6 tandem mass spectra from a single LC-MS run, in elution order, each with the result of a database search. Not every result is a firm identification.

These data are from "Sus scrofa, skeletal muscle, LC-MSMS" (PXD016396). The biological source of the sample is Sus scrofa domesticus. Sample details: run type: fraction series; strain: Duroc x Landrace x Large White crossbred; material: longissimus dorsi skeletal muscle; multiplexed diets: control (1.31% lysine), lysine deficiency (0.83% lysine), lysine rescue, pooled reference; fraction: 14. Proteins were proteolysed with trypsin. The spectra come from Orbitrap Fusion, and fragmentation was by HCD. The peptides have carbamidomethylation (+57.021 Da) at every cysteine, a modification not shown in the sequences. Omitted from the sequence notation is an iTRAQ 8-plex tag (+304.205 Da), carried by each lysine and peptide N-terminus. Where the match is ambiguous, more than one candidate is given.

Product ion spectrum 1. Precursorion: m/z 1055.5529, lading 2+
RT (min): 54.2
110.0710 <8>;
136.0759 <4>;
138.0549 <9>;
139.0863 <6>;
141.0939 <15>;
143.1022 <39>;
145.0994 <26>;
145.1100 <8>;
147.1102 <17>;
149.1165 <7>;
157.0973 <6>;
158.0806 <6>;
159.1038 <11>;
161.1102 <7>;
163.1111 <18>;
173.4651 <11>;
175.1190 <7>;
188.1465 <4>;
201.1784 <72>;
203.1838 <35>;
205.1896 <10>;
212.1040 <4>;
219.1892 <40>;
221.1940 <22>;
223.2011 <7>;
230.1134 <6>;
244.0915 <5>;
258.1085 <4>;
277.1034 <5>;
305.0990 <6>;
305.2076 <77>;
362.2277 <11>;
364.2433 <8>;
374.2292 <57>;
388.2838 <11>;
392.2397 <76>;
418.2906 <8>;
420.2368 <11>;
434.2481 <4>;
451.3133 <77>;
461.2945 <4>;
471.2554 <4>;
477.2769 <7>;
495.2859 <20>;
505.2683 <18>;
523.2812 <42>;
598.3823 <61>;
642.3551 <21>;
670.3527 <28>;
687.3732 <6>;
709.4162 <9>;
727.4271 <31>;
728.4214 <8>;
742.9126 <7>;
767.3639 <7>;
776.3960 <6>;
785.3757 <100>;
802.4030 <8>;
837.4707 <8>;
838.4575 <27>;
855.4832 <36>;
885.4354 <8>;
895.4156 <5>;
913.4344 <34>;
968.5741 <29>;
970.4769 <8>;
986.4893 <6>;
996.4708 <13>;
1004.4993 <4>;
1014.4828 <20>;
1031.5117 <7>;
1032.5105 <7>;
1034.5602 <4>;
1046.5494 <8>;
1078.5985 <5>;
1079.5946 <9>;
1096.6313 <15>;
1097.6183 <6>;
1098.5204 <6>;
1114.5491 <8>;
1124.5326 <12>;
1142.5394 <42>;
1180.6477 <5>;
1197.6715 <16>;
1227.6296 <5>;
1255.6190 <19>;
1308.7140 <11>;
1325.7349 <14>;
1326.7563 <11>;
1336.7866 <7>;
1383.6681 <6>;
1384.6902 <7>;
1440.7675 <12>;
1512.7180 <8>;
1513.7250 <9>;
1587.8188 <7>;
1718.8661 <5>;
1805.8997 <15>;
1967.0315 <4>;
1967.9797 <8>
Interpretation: SMFDQTQIQEFK (confidence 99%)
Annotation: 451.3133 = y1; 598.3823 = y2; 727.4271 = y3; 855.4832 = y4; 968.5741 = y5; 1096.6313 = y6; 1197.6715 = y7; 1325.7349 = y8; 1440.7675 = y9; 1587.8188 = y10; 1718.8661 = y11; 392.2397 = b1; 523.2812 = b2; 670.3527 = b3; 785.3757 = b4; 913.4344 = b5; 1014.4828 = b6; 1142.5394 = b7; 1255.6190 = b8; 1383.6681 = b9; 1512.7180 = b10; 709.4162 = y3-H2O; 837.4707 = y4-H2O; 838.4575 = y4-NH3; 1078.5985 = y6-H2O; 1079.5946 = y6-NH3; 1180.6477 = y7-NH3; 1308.7140 = y8-NH3; 505.2683 = b2-H2O; 767.3639 = b4-H2O; 895.4156 = b5-H2O; 996.4708 = b6-H2O; 1124.5326 = b7-H2O; 364.2433 = a1; 495.2859 = a2; 642.3551 = a3; 885.4354 = a5; 986.4893 = a6; 1114.5491 = a7; 1227.6296 = a8; 1046.5494 = prec-H2O++; 212.1040 = QT-H2O internal; 230.1134 = QT internal; 244.0915 = DQ internal; 258.1085 = QE internal; 471.2554 = QTQI internal; 1513.7250 = b10 M+1

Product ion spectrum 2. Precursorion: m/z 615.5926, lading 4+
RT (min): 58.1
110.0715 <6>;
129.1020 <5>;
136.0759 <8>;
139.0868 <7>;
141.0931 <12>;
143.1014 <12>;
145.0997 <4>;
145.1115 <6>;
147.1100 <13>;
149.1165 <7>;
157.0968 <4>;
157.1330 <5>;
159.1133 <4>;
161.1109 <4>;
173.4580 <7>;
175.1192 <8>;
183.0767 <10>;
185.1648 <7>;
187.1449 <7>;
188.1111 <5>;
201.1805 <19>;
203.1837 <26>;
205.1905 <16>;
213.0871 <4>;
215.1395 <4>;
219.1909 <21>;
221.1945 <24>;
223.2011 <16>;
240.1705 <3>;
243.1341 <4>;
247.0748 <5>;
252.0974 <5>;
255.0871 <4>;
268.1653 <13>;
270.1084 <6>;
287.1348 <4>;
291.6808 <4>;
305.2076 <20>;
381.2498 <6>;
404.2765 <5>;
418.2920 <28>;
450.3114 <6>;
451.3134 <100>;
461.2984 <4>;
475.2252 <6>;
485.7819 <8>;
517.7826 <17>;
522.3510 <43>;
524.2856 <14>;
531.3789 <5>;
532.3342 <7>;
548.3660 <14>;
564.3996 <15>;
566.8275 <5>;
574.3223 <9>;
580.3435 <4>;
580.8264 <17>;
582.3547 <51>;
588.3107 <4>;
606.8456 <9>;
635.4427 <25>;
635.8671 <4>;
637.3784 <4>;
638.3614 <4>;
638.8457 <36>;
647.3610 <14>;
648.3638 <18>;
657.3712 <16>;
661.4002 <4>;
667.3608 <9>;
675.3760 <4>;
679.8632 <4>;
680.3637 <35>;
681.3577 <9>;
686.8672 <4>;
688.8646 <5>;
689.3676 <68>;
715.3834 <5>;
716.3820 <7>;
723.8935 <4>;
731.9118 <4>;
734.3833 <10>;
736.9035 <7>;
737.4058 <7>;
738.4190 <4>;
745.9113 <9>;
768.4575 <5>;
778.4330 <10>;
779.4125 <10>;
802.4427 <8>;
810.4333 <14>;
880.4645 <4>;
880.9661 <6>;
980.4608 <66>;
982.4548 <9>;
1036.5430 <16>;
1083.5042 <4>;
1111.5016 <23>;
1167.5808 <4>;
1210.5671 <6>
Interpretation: TIRPM(+15.99)DIETIEASVMK at M+1 (confidence 80%); alternatively TIRP(+15.99)MDIETIEASVMK at M+1 (confidence 15%)
The fragments leave the site open.
Annotation for the leading candidate: 451.3134 = y1; 582.3547 = y2; 291.6808 = y2++; 768.4575 = y4; 517.7826 = b6++; 574.3223 = b7++; 638.8457 = b8++; 689.3676 = b9++; 745.9113 = b10++; 810.4333 = b11++; 647.3610 = y9-H2O++; 680.3637 = b9-H2O++; 736.9035 = b10-H2O++; 737.4058 = b10-NH3++; 880.4645 = b13-H2O++; 880.9661 = b13-H2O++ M+1

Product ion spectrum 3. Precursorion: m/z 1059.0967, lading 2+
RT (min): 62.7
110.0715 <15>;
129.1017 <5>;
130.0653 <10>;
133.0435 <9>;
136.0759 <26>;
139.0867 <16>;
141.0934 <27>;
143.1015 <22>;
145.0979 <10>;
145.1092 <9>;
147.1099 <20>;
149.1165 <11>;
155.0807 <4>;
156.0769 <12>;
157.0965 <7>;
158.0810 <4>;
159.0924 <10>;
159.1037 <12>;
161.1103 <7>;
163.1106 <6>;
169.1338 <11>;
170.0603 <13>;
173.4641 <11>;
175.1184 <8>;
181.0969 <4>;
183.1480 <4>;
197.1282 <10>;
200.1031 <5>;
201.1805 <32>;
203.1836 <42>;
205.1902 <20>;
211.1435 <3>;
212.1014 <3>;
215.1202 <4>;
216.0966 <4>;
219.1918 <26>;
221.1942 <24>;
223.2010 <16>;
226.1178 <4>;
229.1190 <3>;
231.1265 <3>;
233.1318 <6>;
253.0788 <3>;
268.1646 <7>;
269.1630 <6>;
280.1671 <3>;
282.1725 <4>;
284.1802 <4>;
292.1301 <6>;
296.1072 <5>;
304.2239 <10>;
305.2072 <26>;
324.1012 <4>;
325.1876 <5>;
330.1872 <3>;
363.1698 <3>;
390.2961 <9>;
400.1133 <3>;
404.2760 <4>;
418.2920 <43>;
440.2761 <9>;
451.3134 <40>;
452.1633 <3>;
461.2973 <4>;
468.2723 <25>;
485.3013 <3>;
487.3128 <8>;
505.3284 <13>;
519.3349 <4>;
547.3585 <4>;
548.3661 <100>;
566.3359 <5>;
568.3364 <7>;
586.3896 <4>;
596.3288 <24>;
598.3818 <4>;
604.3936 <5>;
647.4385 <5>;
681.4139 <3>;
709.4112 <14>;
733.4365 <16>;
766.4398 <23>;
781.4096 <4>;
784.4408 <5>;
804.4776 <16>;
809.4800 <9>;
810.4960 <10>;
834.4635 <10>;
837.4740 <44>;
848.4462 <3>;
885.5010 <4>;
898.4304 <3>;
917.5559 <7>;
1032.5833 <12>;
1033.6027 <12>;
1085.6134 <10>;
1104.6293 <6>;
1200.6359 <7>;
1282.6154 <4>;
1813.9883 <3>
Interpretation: LSVEALN(+0.98)SLTGEFK (confidence 99%)
Annotation: 451.3134 = y1; 598.3818 = y2; 784.4408 = y4; 885.5010 = y5; 1085.6134 = y7; 1200.6359 = y8; 418.2920 = b1; 505.3284 = b2; 604.3936 = b3; 733.4365 = b4; 804.4776 = b5; 917.5559 = b6; 1032.5833 = b7; 709.4112 = y3-H2O; 766.4398 = y4-H2O; 487.3128 = b2-H2O; 586.3896 = b3-H2O; 390.2961 = a1

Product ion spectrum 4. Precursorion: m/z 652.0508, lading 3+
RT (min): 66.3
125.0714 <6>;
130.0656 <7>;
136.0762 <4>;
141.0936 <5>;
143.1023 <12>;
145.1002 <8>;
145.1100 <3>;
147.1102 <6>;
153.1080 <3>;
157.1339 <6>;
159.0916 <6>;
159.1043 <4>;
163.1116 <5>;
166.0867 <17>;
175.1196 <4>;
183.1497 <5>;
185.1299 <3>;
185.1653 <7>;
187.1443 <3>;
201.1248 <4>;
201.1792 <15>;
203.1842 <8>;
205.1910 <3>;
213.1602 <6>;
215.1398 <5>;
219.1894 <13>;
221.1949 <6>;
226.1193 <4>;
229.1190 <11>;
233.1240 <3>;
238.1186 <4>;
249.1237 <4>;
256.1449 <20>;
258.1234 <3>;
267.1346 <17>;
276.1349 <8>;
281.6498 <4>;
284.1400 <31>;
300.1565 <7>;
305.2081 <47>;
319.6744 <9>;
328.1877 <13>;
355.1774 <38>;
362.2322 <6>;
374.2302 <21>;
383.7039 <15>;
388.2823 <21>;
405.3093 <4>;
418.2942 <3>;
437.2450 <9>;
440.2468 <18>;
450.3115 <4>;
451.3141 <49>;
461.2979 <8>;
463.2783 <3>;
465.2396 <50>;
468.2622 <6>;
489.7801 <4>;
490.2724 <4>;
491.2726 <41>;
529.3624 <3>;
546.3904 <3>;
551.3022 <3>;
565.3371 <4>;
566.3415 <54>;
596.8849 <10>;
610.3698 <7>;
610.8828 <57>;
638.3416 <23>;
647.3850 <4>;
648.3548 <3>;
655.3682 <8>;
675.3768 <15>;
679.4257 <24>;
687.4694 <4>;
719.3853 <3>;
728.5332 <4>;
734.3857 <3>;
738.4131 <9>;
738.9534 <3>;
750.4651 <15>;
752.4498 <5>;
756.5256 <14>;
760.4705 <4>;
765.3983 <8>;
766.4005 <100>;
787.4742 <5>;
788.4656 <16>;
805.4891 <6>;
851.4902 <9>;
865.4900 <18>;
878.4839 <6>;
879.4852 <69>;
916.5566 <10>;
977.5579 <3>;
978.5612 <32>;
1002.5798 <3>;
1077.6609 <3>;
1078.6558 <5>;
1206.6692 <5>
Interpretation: CPLLKPWALTF (confidence 99%)
Annotation: 166.0867 = y1; 267.1346 = y2; 734.3857 = y6; 465.2396 = b1; 675.3768 = b3; 788.4656 = b4; 610.8828 = b5++; 752.4498 = b7++; 249.1237 = y2-H2O; 437.2450 = a1; 647.3850 = a3; 760.4705 = a4; 159.0916 = imm. W

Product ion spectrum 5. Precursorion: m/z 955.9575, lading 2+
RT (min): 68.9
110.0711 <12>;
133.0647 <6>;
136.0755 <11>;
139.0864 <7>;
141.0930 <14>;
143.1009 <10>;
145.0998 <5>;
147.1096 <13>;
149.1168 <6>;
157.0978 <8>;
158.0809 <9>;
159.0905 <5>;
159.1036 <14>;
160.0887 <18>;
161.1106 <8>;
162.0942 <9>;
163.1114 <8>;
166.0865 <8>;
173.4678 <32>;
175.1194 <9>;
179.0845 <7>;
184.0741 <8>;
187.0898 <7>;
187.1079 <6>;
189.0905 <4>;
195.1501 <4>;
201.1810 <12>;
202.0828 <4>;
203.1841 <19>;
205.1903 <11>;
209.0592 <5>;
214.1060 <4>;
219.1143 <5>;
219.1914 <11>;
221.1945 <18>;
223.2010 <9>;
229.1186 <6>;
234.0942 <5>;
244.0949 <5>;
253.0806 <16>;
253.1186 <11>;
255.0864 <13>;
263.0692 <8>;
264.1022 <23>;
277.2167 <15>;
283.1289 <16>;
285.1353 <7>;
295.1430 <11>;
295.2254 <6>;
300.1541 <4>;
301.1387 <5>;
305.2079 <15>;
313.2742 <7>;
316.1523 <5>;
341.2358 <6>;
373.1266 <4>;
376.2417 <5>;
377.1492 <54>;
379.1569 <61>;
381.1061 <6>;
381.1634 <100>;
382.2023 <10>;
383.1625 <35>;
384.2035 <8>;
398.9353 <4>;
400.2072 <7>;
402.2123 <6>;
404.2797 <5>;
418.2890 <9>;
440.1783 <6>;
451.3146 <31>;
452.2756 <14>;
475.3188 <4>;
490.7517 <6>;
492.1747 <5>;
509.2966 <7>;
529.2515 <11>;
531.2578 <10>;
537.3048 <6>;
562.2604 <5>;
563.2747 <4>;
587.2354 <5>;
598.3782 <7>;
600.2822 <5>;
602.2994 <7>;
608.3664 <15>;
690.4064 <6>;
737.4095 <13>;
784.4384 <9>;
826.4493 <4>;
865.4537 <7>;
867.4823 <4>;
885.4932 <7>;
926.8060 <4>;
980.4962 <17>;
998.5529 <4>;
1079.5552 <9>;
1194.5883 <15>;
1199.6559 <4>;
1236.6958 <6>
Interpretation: FGVEQDVDM(+15.99)VFASF (confidence 90%)
Annotation: 166.0865 = y1; 253.1186 = y2; 452.2756 = b1; 509.2966 = b2; 608.3664 = b3; 737.4095 = b4; 865.4537 = b5; 980.4962 = b6; 1079.5552 = b7; 1194.5883 = b8

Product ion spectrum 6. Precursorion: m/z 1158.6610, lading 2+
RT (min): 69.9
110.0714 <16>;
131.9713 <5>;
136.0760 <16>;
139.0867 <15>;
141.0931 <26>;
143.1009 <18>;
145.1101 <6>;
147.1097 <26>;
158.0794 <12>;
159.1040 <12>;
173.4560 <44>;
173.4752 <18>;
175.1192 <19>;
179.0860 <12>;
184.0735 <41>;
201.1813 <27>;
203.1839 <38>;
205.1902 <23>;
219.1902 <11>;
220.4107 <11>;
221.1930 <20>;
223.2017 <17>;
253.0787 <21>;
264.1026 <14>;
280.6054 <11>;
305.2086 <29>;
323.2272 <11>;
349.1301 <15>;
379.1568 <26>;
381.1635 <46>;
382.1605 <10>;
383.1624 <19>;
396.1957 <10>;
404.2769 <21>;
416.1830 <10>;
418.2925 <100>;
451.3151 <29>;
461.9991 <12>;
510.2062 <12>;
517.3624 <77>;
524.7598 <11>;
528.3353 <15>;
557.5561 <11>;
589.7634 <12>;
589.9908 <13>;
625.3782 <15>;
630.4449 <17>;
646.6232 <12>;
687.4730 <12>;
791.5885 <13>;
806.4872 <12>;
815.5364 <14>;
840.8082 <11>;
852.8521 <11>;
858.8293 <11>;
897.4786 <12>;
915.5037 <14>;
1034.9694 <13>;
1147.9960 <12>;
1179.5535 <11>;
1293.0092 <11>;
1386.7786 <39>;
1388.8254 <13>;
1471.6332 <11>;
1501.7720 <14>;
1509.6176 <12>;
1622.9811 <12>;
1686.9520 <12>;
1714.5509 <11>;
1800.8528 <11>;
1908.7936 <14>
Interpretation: LVIGQN(+0.98)GILSTPAVSCIIR (confidence 75%)
Annotation: 175.1192 = y1; 915.5037 = y8; 1386.7786 = y13; 418.2925 = b1; 517.3624 = b2; 630.4449 = b3; 687.4730 = b4; 815.5364 = b5